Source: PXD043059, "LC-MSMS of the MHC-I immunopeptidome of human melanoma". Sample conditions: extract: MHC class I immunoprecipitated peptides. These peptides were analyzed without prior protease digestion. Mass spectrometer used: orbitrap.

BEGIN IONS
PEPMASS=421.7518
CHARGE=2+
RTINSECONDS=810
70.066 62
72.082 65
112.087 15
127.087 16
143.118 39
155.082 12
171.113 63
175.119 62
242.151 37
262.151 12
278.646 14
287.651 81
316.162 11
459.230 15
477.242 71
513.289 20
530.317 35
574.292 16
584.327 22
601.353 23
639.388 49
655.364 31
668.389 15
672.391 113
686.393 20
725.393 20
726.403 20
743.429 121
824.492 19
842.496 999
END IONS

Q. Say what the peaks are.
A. y1 175.119 | y5 530.317 | y6 601.353 | y7 672.391 | y8 743.429 | b2 171.113 | b3 242.151 | b8 668.389 | y5-NH3 513.289 | y6-NH3 584.327 | y7-NH3 655.364 | y8-NH3 726.403 | a2 143.118 | p 842.496 | imm(V) 72.082 | imm(R-NH3) 112.087

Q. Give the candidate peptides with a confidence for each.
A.
1. VAAAGAARR - 99%

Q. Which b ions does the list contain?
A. b2, b3 and b8.